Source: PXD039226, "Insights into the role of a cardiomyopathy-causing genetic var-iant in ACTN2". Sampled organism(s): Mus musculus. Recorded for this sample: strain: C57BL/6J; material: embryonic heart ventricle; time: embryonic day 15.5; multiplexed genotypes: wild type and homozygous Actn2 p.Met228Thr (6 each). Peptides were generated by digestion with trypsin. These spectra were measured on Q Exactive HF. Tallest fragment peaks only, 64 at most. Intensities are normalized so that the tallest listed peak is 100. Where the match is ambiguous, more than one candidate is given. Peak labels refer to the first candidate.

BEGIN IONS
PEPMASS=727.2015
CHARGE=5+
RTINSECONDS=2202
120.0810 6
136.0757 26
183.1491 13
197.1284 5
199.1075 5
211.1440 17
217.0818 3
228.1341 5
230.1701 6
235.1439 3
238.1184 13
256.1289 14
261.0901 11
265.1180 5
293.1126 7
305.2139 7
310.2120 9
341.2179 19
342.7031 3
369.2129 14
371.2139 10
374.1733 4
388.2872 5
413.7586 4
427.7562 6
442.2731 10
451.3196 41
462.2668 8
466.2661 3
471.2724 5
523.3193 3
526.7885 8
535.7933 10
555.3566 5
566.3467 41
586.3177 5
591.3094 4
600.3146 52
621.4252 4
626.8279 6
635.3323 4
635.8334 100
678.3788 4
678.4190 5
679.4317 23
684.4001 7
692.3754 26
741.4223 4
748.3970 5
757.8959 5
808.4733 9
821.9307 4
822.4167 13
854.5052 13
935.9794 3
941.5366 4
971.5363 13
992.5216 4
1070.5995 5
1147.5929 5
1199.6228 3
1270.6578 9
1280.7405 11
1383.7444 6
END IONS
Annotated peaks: 451.32 y1 | 566.35 y2 | 679.43 y3 | 808.47 y4 | 971.54 y5 | 1280.74 y8 | 442.27 b1 | 555.36 b2 | 684.40 b3 | 342.70 b3^2 | 741.42 b4 | 371.21 b4^2 | 854.51 b5 | 427.76 b5^2 | 941.54 b6 | 471.27 b6^2 | 535.79 b7^2 | 1199.62 b8 | 600.31 b8^2 | 1270.66 b9 | 635.83 b9^2 | 1383.74 b10 | 692.38 b10^2 | 757.90 b11^2 | 822.42 b12^2 | 935.98 b14^2 | 992.52 b15^2 | 462.27 b6-18^2 | 526.79 b7-18^2 | 591.31 b8-18^2 | 626.83 b9-18^2 | 183.15 LP-28 internal | 199.11 PT internal | 211.14 LP internal | 217.08 SE internal | 228.13 LN internal | 238.12 PTG-18 internal | 256.13 PTG internal | 261.09 ME internal | 265.12 YE-28 internal | 293.11 YE internal | 310.21 PIV internal | 341.22 LNL internal | 369.21 LPTG internal | 374.17 IME internal | 466.27 PTGIP internal | 136.08 imm Y | 305.21 whole tag
Peptide call: [TMTpro]-HLEGLSEEAIMELNLPTGIPIVYELDK[TMTpro] (99%)
Molecular formula: C152[13C]14H269N33[15N]4O50S; Theoretical neutral mass: 3630.9716 Da; Share of listed intensity explained: 89%; Backbone bonds with an ion: 20 of 26; Protein match: Phosphoglycerate mutase 1 (Pgam1, Q9DBJ1); Protein positions: 196-222; Observed mass: 3630.971 Da